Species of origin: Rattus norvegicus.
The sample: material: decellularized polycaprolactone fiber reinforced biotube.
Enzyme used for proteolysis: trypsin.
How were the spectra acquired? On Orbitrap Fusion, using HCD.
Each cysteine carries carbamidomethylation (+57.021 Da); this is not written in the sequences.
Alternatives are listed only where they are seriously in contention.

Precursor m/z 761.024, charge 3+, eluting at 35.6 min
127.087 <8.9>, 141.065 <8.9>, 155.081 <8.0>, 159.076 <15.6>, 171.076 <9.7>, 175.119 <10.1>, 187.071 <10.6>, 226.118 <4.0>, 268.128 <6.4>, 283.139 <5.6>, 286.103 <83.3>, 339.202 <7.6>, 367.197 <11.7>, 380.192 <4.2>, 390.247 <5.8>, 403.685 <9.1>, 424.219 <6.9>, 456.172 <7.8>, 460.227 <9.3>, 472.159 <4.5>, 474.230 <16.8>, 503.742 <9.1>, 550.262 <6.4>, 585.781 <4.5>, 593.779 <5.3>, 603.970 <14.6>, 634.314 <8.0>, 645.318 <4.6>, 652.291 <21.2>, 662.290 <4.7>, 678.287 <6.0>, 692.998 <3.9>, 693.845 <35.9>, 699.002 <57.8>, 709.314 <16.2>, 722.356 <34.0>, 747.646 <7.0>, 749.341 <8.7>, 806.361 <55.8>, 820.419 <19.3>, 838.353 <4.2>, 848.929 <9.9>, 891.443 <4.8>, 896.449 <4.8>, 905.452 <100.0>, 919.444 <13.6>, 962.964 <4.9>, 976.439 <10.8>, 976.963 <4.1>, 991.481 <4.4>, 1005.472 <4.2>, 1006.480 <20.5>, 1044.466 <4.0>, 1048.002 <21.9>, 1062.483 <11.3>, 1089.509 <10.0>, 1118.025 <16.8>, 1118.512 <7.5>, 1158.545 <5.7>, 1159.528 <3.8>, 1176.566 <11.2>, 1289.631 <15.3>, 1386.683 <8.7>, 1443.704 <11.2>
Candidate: GEP(ox)GDP(ox)GPVGPP(ox)GLSIGDEDSKR (confidence 0.75); another sequence or form (confidence 0.25)
Precursor neutral mass: 2280.050 Da
Annotation: 905.452: y18^2+, 286.103: P(ox)GD internal, 699.002: y21^3+, 806.361: y7, 693.845: y13^2+, 722.356: y14^2+, 1048.002: y21^2+, 1006.480: y9, 820.419: y16^2+, 159.076: a2, 1289.631: y12, 919.444: y8, 367.197: P(ox)GPV internal, 1443.704: y14, 187.071: b2, 175.119: y1, 848.929: y17^2+, 171.076: P(ox)G internal, 460.227: y8^2+, 403.685: y7^2+, 503.742: y9^2+, 127.087: GP-28 internal, 749.341: y6, 1386.683: y13, 155.081: GP internal, 634.314: y5, 456.172: P(ox)GDP(ox)G internal, 424.219: P(ox)GPVG internal, 268.128: P(ox)GP internal, 390.247: y3, 962.964: y19^2+, 896.449: y18-18^2+, 645.318: y12^2+, 991.481: y20^2+, 838.353: b9